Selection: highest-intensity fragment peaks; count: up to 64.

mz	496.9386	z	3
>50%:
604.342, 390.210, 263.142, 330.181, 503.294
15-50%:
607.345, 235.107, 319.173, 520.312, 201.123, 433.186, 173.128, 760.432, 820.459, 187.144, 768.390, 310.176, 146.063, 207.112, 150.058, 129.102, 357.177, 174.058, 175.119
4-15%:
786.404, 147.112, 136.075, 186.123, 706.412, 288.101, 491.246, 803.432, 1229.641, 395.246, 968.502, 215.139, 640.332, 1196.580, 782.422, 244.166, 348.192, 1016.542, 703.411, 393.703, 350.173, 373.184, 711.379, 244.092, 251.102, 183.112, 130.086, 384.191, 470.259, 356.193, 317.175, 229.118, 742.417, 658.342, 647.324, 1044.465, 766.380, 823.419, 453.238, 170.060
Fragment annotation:
175.12  y1
319.17  y3
390.21  y4
503.29  y5
604.34  y6
703.41  y7
760.43  y8
244.09  b2
357.18  b3
470.26  b4
658.34  b6
786.40  b8
373.18  y4-NH3
742.42  y8-H2O
453.24  b4-NH3
640.33  b6-H2O
768.39  b8-H2O
968.50  b10-H2O
Leading candidate: QDLLTSAGVTLAGSR
Certainty: 0.99
Calculated mass: 1487.7944 Da; Precursor error: -0.3 ppm; Share of listed intensity explained: 37%; Bonds covered: 11 of 14; Protein match: Profilin (g.13870, A0A1B6GYU7); Order taken from the database: Q1-D2, T5-S6, G13-S14

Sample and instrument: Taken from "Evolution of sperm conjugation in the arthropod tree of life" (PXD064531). Recorded for this sample: organism: Cuerna striata; material: spermatostyles (pooled from several males); extract: SDS-PAGE gel slice, in-gel tryptic digest; fraction: gel slice 4. Digestion of the proteins employed trypsin. For these measurements the instrument was Orbitrap Fusion Lumos.